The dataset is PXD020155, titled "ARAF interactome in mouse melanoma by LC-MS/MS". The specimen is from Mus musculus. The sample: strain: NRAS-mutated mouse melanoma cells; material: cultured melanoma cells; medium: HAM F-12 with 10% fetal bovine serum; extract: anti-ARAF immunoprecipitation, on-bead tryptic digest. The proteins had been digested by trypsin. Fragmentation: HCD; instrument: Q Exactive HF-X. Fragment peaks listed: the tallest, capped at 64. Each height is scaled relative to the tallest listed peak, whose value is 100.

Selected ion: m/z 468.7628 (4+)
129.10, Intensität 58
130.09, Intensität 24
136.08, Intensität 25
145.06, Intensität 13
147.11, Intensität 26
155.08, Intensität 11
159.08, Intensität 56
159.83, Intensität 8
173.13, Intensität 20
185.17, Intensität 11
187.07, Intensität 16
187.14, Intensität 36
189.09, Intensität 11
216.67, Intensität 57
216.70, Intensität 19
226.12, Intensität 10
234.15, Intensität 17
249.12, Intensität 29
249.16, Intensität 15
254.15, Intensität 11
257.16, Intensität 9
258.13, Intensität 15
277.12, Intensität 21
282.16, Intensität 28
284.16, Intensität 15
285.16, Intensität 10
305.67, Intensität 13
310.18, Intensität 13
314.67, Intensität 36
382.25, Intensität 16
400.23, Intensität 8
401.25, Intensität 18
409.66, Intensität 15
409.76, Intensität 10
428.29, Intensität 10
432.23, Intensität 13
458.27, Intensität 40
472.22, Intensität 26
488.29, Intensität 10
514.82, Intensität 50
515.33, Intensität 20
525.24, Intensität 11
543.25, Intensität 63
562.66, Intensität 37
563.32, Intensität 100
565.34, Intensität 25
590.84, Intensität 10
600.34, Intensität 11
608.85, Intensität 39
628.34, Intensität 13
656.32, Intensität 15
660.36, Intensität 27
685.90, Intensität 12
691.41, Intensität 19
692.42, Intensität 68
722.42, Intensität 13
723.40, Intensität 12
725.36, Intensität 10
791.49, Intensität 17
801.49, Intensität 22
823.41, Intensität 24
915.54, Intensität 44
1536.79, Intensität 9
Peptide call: DAERAISTLNGLRLQSK [almost certain, 99%]
Modifications: none; Calculated mass: 1871.0225 Da; Error: -0.2 ppm; Bond coverage: 10 of 16; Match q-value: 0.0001; Protein: ELAV-like protein 1 (Elavl1, P70372); Measured neutral mass: 1871.022 Da; Residues whose order the peaks leave open: D1-A2, E3-R4, G11-Q15
Ion assignments:
ion	m/z
y1-18	129.10
y1-17	130.09
y1	147.11
a2	159.08
b2	187.07
y2	234.15
int LNG	285.16
y7^2+	401.25
y8^2+	458.27
b4	472.22
y9^2+	514.82
b5-18	525.24
b5	543.25
y15^3+	562.66
y10^2+	565.34
y11-17^2+	600.34
y11^2+	608.85
b7-18	725.36
y7	801.49
y8	915.54